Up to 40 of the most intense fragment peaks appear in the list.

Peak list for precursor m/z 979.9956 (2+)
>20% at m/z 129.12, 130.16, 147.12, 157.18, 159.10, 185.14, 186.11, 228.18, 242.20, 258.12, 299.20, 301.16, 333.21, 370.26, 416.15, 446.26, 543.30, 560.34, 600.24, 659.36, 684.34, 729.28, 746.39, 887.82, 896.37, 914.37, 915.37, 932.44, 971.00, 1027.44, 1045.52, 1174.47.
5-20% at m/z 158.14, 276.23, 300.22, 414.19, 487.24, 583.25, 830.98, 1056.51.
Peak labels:
- 147.12: y_1
- 276.23: y_2
- 333.21: y_3
- 446.26: y_4
- 560.34: y_5
- 659.36: y_6
- 746.39: y_7
- 932.44: y_8
- 1045.52: y_9
- 1174.47: y_10
- 830.98: y_15++
- 887.82: y_16++
- 185.14: b_2
- 299.20: b_3
- 370.26: b_4
- 600.24: b_6
- 914.37: b_9
- 1027.44: b_10
- 129.12: y_1-H2O
- 258.12: y_2-H2O
- 543.30: y_5-NH3
- 583.25: b_6-NH3
- 896.37: b_9-H2O
- 157.18: a_2
- 971.00: parent-H2O++
- 159.10: immonium W
- 915.37: b_9 iso1
Putative IDs:
1) ALNADDGKEIWSVNLGEK (prob. 0.99)
Modifications: none
Molecular formula: C85H135N23O30
Calculated mass: 1957.9745 Da
Backbone bonds with an ion: 14 of 17
Residues whose order the peaks leave open: A1-L2, G7-K8

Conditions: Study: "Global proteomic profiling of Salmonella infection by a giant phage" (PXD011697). Species sampled: Salmonella phage SPN3US. Sample details: material: cells; medium: M9CA medium with glucose. Digest: trypsin. The mass spectrometer was Orbitrap Fusion Lumos. MS2 resolution: low (0.5 m/z tolerance).